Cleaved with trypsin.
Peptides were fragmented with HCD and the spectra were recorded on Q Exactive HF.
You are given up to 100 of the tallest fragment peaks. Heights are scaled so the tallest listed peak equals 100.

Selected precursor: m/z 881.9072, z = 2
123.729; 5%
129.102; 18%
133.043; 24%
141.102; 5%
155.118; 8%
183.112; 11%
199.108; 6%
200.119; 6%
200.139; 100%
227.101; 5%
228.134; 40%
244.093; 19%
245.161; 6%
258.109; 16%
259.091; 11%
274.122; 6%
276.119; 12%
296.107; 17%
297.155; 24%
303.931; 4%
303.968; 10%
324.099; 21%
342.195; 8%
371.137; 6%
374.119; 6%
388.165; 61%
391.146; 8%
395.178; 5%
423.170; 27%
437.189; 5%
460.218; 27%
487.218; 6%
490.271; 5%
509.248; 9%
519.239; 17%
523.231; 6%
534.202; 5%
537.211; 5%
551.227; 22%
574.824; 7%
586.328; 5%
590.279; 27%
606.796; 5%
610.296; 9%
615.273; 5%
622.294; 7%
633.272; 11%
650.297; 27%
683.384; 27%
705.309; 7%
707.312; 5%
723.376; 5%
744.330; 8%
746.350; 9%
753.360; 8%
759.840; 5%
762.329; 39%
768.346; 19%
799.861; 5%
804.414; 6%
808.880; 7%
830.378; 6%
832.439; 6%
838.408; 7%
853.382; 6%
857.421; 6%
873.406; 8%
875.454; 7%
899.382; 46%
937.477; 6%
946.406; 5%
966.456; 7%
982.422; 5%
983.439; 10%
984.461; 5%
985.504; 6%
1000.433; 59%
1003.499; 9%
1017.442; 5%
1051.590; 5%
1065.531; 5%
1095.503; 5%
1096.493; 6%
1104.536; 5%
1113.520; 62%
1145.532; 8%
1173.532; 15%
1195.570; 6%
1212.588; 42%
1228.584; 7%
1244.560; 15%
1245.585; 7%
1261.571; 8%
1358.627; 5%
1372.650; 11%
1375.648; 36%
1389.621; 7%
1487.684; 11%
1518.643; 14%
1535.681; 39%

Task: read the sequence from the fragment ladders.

The 2+ precursor at m/z 881.9072 corresponds to a neutral mass of 1761.800 Da.

y series, read from the C-terminus, starting from water plus a proton (19.018):
y2 276.119: +257.101 = a mass that would fit A + W, or C(+57.02) + P, or E + Q
y3 391.146: +115.027 = D
y4 519.239: +128.093 = K
y5 590.279: +71.040 = A
y6 705.309: +115.030 = D
y7 762.329: +57.020 = G
y8 899.382: +137.053 = H
y9 1000.433: +101.051 = T
y10 1113.520: +113.087 = L/I
y11 1212.588: +99.068 = V
y12 1375.648: +163.060 = Y
y13 1535.681: +160.033 = C(+57.02)
Remaining mass between the last y ion and MH+: 227.13 = a mass that would fit A + R, or L/I + N, or Q + V

b series, N-terminal residue first, counted from a proton (1.007):
b2 228.134: +227.127 = a mass that would fit A + R, or L/I + N, or Q + V
b3 388.165: +160.031 = C(+57.02)
b4 551.227: +163.062 = Y
b5 650.297: +99.070 = V
b ion 1173.532: +523.235 = unidentified residues
b ion 1244.560: +71.028 = A
b ion 1487.684: +243.124 = a mass that would fit D + K, or R + S
Interval from the last b ion to the full peptide (MH+ less H2O): 257.11 = a mass that would fit A + W, or E + Q

Result: [227.127]C(cam)YVLTHGDAKD[257.101], incomplete where a mass is shown. Read L as L or I.

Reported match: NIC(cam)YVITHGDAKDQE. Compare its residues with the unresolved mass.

227.127: NI, 227.127 by calculation
257.101: QE, 257.101 by calculation
The whole peptide comes to 1761.799 Da, against 1761.800 measured.

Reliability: 99%
Annotated peaks:
Imm-C(cam): 133.043
a2: 200.139
b2: 228.134
internal-DQ: 244.093
y2-H2O: 258.109
y2-NH3: 259.091
internal-IC(cam): 274.122
y2: 276.119
internal-C(cam)Y-CO: 296.107
internal-C(cam)Y: 324.099
b3-NH3: 371.137
y3-NH3: 374.119
b3: 388.165
y3: 391.146
internal-C(cam)YV: 423.170
y4: 519.239
a4: 523.231
b4-NH3: 534.202
b4: 551.227
y5: 590.279
y11^2+: 606.796
b5-NH3: 633.272
b5: 650.297
y6: 705.309
b6-NH3: 746.350
y13-NH3^2+: 759.840
y7: 762.329
y13^2+: 768.346
b14-NH3^2+: 799.861
y8: 899.382
y9-H2O: 982.422
b8-NH3: 984.461
y9: 1000.433
y10-H2O: 1095.503
y10-NH3: 1096.493
y10: 1113.520
b10: 1173.532
y11-NH3: 1195.570
y11: 1212.588
b11: 1244.560
y12-NH3: 1358.627
y12: 1375.648
b13: 1487.684
y13-NH3: 1518.643
y13: 1535.681